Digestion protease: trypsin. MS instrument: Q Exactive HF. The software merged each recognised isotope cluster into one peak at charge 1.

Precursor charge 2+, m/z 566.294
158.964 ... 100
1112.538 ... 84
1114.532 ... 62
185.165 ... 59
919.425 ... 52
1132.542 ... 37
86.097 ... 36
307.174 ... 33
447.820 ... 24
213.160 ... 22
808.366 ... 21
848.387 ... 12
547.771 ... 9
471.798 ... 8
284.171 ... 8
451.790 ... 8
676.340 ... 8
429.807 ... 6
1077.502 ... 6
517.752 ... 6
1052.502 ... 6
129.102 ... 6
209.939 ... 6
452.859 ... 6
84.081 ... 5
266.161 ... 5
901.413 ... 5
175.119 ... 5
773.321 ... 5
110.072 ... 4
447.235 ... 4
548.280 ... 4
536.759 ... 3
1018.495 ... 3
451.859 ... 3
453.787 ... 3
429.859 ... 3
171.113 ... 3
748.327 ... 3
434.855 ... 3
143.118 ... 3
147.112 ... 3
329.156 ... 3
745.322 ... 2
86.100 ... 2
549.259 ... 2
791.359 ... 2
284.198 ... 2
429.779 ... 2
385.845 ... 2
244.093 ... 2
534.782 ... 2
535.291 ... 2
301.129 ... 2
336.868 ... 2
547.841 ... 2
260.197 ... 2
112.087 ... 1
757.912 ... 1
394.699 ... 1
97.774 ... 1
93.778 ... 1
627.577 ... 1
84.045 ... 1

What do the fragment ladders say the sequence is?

Given a precursor m/z of 566.294 and a charge of 2+, the neutral mass equals 1130.573 Da.

y series read C-terminus first; origin at water plus a proton (19.018):
y1 147.112: +128.094 = K
y2 284.171: +137.059 = H
y3 447.235: +163.064 = Y
y4 548.280: +101.045 = T
y ion 676.340: +128.060 = a gap, perhaps Q, or A + G
y ion 791.359: +115.019 = D
y ion 848.387: +57.028 = G
y ion 919.425: +71.038 = A
y ion 1018.495: +99.070 = V
Going from the last y ion to the whole peptide (MH+): 113.09 = L/I

With a proton (1.007) as the starting point, the b ladder from the N-terminus reads:
b2 213.160: +212.153 = a gap, perhaps L/I + V
b3 284.198: +71.038 = A

Partial sequence: LVAGD[128.060]TYHK. L is written for L/I.

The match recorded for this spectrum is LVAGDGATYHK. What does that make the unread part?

GA weighs 128.059, for the gap of 128.060.
Whole peptide: calculated 1130.572 Da, measured 1130.573.

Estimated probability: 0.99
Peaks accounted for: 84.081 = imm. K-NH3, 86.097 = imm. L/I, 110.072 = imm. H, 129.102 = y1-H2O, 147.112 = y1, 185.165 = a2, 213.160 = b2, 244.093 = AGD internal, 266.161 = y2-H2O, 284.171 = y2, 284.198 = b3, 447.235 = y3, 548.280 = y4, 676.340 = y6, 791.359 = y7, 848.387 = y8, 901.413 = y9-H2O, 919.425 = y9, 1018.495 = y10